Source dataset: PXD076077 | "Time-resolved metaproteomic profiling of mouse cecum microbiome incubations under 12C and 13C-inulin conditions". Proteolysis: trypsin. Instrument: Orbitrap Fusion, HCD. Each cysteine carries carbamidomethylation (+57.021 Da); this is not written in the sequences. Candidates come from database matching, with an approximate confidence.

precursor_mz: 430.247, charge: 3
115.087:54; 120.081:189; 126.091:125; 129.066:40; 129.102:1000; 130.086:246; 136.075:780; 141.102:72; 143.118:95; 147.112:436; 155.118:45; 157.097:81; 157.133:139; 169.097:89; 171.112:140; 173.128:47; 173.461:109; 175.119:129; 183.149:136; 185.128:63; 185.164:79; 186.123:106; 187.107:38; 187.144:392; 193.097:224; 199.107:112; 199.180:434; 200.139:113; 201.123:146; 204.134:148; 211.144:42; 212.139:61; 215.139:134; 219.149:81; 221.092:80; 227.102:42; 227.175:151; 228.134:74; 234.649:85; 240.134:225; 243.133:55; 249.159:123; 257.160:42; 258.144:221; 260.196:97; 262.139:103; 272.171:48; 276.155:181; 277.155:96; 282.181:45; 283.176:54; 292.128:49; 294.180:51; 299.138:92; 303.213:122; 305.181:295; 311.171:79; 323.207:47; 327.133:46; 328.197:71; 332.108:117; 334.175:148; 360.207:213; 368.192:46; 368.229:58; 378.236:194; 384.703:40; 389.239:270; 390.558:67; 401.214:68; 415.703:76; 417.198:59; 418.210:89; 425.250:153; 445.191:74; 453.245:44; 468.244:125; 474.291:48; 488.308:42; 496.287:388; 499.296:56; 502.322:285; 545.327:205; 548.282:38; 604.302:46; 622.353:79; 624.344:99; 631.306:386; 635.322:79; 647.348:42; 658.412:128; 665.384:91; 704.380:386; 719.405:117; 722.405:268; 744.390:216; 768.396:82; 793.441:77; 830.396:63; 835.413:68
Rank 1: AGKPAAAGYLLEK (near certain)
Modified residues: none | Formula: C59H97N15O17 | Intensity explained: 40% | Cleavages seen: 10 of 12 | Neutral mass: 1287.719 Da | Order taken from the database: A1-G2, P4-A5
Ions assigned:
- 147.112: y1
- 276.155: y2
- 389.239: y3
- 502.322: y4
- 665.384: y5
- 722.405: y6
- 793.441: y7
- 129.066: b2
- 257.160: b3
- 425.250: b5
- 496.287: b6
- 624.344: b8
- 129.102: y1-H2O
- 130.086: y1-NH3
- 258.144: y2-H2O
- 240.134: b3-NH3
- 120.081: b3-H2O++
- 169.097: b4-NH3++
- 283.176: int(GKP)
- 292.128: int(AGY)
- 311.171: int(PAAA)
- 334.175: int(GYL)
- 368.192: int(PAAAG)
- 368.229: int(KPAA)
- 136.075: imm. Y